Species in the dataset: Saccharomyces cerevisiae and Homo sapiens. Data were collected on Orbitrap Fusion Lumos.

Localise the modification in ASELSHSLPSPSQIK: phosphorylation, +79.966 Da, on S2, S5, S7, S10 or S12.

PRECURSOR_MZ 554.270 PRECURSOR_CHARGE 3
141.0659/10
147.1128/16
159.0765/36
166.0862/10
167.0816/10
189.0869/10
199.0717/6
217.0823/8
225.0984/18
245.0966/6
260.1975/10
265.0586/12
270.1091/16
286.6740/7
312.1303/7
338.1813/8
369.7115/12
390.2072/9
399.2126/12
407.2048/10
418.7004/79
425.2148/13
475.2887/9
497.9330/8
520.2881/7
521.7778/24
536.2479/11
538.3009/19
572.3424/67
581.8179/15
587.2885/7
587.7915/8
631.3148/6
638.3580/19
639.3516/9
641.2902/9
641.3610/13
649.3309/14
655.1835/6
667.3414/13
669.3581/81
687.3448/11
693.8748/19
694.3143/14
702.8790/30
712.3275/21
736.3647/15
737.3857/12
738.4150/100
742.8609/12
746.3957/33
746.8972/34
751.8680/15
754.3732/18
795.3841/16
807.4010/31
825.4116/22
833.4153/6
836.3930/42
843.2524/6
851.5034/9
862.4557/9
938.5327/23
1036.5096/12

S10, not S12, is consistent with y5^2 at 286.6740, y4 at 475.2887 and y5 at 572.3424. The fragment evidence, y7^2 at 418.7004, b8 at 825.4116 and y7 at 836.3930, agrees with S10 but not with S7. Fits S10, not S5: y7^2 at 418.7004, b8 at 825.4116 and y7 at 836.3930. The modification sits at S10, so the peptide is ASELSHSLPS[+79.9663]PSQIK.

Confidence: high
Peak identities: {"b2-H2O": 141.0659, "y1": 147.1128, "b2": 159.0765, "SE-CO internal": 189.0869, "SE-H2O internal": 199.0717, "SE internal": 217.0823, "SH internal": 225.0984, "y2": 260.1975, "PS[+79.9663] internal": 265.0586, "b3-H2O": 270.1091, "y5^2": 286.6740, "SHS internal": 312.1303, "LSH internal": 338.1813, "y7-H3PO4^2": 369.7115, "y7^2": 418.7004, "LSHS internal": 425.2148, "y4": 475.2887, "y10-H3PO4^2": 538.3009, "y5": 572.3424, "y11-H3PO4^2": 581.8179, "y10^2": 587.2885, "y10^2 iso1": 587.7915, "y12-H3PO4^2": 638.3580, "y6-H3PO4": 641.3610, "y12^2": 687.3448, "b7-H2O": 694.3143, "y13-H3PO4^2": 702.8790, "b7": 712.3275, "y7-H3PO4": 738.4150, "y13-H2O^2": 742.8609, "y14-H3PO4^2": 746.3957, "y14-H3PO4^2 iso1": 746.8972, "y13^2": 751.8680, "y14^2": 795.3841, "b8-H2O": 807.4010, "b8": 825.4116, "y7": 836.3930, "y8-H3PO4": 851.5034, "y9-H3PO4": 938.5327, "y9": 1036.5096}